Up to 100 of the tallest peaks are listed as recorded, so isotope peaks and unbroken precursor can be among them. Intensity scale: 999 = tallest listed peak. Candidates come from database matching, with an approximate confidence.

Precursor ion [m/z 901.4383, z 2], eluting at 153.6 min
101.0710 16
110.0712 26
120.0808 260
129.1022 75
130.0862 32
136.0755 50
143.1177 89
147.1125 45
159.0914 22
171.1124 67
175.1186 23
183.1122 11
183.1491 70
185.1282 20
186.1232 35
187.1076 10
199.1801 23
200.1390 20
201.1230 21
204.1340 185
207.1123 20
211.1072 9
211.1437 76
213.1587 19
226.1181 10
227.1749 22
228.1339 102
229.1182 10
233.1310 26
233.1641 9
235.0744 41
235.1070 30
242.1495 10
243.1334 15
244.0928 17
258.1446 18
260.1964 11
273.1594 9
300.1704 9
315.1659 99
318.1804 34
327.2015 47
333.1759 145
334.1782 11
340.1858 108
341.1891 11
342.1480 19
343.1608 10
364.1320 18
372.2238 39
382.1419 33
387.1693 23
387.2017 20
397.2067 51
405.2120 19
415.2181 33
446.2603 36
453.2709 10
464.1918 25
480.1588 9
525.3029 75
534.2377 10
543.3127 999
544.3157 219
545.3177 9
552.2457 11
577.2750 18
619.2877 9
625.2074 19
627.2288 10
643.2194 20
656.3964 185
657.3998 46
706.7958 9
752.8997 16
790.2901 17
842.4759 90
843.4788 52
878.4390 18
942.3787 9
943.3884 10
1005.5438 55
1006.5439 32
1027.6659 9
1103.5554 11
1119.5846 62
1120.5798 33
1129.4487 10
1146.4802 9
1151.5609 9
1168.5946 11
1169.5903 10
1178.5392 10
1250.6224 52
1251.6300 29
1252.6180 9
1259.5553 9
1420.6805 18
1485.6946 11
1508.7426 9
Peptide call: GIFSM[Oxidation]MNYWLPLEGK
Chance of being right: 99%
Mods: oxidation on M5; Chemical formula: C84H124N18O22S2; Calculated monoisotopic mass: 1800.8579 Da; Bond coverage: 13 of 14; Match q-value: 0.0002; Observed mass: 1800.862 Da; Residues whose order the peaks leave open: G1-I2
Annotated peaks: imm(F) at 120.0808, y1-H2O at 129.1022, y1-NH3 at 130.0862, imm(Y) at 136.0755, a2 at 143.1177, y1 at 147.1125, imm(W) at 159.0914, b2 at 171.1124, internal-LP-CO at 183.1491, y2-H2O at 186.1232, y2-NH3 at 187.1076, y2 at 204.1340, internal-FS-CO at 207.1123, internal-LP at 211.1437, internal-SM[Oxidation] at 235.0744, internal-FS at 235.1070, internal-LE at 243.1334, b3-H2O at 300.1704, y3-H2O at 315.1659, b3 at 318.1804, y3 at 333.1759, y3 iso1 at 334.1782, internal-PLE at 340.1858, internal-PLE iso1 at 341.1891, internal-FSM[Oxidation]-H2O at 364.1320, internal-FSM[Oxidation] at 382.1419, b4-H2O at 387.2017, internal-PLEG at 397.2067, b4 at 405.2120, y4 at 446.2603, internal-LPLE at 453.2709, internal-NYW at 464.1918, internal-SM[Oxidation]MN at 480.1588, y5-H2O at 525.3029, b5-H2O at 534.2377, y5 at 543.3127, y5 iso1 at 544.3157, y5 iso2 at 545.3177, b5 at 552.2457, internal-NYWL at 577.2750, b6-CH4SO at 619.2877, y6 at 656.3964, y6 iso1 at 657.3998, y7 at 842.4759, y7 iso1 at 843.4788, b8-H2O at 942.3787, b8-H2O iso1 at 943.3884, y8 at 1005.5438, y8 iso1 at 1006.5439, y9 at 1119.5846, y9 iso1 at 1120.5798, b9-NH3 at 1129.4487, b9 at 1146.4802, y10 at 1250.6224, y10 iso1 at 1251.6300, b10 at 1259.5553

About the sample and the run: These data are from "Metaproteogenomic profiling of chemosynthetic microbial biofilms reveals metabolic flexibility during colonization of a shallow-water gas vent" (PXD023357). Recorded for this sample: organism: microbial mat metagenome (Epsilon- and Gammaproteobacteria); material: filamentous microbial biofilm; setting: shallow-water marine gas vent, about 3 m depth; extract: total protein, Laemmli buffer and urea, in-gel trypsin digest; method: label-free nanoLC-MS/MS, C18, Q Exactive HF, data-dependent acquisition. The protease used was trypsin.